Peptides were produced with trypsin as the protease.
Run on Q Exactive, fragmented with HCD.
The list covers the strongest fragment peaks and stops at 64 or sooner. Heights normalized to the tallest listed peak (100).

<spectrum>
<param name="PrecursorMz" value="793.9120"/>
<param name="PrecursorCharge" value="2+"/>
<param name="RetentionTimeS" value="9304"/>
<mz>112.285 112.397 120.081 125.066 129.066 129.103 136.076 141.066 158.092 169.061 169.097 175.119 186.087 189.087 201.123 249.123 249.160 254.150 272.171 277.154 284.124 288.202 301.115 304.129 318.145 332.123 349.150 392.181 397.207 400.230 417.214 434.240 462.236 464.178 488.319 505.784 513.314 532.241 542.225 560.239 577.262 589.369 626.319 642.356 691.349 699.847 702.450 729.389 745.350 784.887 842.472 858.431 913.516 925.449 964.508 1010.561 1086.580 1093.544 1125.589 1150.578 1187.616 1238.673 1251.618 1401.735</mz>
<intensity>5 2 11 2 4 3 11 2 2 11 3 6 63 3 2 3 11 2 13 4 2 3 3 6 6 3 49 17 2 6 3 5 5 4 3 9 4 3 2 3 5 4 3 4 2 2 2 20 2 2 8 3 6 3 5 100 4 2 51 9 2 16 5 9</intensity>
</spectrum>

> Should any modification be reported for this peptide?
No, none to report.

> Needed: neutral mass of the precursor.
Mass (neutral) 1585.809 Da, computed as (m/z − 1.00728) × 2.

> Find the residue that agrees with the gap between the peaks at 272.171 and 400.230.
Taking the difference yields 128.059, in agreement with glutamine (Q), residue mass 128.059.

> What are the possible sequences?
GQYIDPALSELQPR
Match confidence: confident, 99%

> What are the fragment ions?
Y immonium at 136.076 | a2 at 158.092 | b2-NH3 at 169.061 | int(PA) at 169.097 | y1 at 175.119 | b2 at 186.087 | int(LS) at 201.123 | int(YI-CO) at 249.160 | y2 at 272.171 | int(YI) at 277.154 | int(DPA) at 284.124 | b3-NH3 at 332.123 | b3 at 349.150 | int(YID) at 392.181 | int(IDPA) at 397.207 | y3 at 400.230 | a4 at 434.240 | b4 at 462.236 | y9^2+ at 505.784 | y4 at 513.314 | b5-NH3 at 560.239 | b5 at 577.262 | y5 at 642.356 | y6 at 729.389 | b7 at 745.350 | y7 at 842.472 | b8 at 858.431 | y8 at 913.516 | y9 at 1010.561 | y10 at 1125.589 | y11 at 1238.673 | y12 at 1401.735
Further peaks fit a co-eluting peptide: TSFTGEDM[+15.9949]LTTVLR, charge 2, m/z 793.89; its peaks: b2 at 189.087 | y2 at 288.202 | y4 at 488.319 | y5 at 589.369 | y6 at 702.450 | y8 at 964.508 | y10 at 1150.578 | y11 at 1251.618